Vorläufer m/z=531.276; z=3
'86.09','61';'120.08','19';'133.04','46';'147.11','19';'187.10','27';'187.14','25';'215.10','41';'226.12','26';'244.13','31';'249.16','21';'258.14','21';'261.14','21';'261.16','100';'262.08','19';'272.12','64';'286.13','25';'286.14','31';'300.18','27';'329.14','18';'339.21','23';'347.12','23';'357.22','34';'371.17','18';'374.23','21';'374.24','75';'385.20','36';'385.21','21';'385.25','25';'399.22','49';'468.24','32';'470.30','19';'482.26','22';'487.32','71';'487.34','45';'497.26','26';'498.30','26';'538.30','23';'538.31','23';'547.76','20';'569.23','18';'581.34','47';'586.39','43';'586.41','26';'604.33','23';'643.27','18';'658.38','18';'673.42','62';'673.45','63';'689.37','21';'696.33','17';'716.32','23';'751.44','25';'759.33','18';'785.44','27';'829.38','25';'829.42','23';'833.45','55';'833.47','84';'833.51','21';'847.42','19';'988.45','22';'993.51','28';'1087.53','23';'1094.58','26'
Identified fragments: 261.16 -> y2 +NK, 374.24 -> y3 +I, 487.32 -> y4 +L, 586.39 -> y5 +V, 673.42 -> y6 +S, 833.45 -> y7 +C(+57.02), 497.26 -> y8²⁺ +C(+57.02), 547.76 -> y9²⁺ +T, 689.37 -> y12²⁺ +GLL, 215.10 -> b2 +VD, 272.12 -> b3 +G, 385.21 -> b4 +L, 498.30 -> b5 +L, 470.30 -> y4-NH3, 581.34 -> b6-H2O, 244.13 -> a3, 399.22 -> internal DGLL
Interpretation: VDGLLTC(+57.02)C(+57.02)SVLINK
Match confidence: 99%
Theoretical neutral mass: 1590.8110 Da
Share of listed intensity explained: 38%
Bond coverage: 11 of 13
Protein's organism: Homo sapiens
Neutral mass: 1590.806 Da
Order not fixed by the main ion series: V1-D2, N13-K14

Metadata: Source species: Homo sapiens. Peptides were identified with three search engines combined by a search-engine-independent score at 1% false discovery rate. Runs appear to be repeated analyses of one cell line without experimental groups. The sample: strain: TIG-120; material: dermal fibroblast cells. Cleaved with trypsin. Note that the instrument was TripleTOF 5600.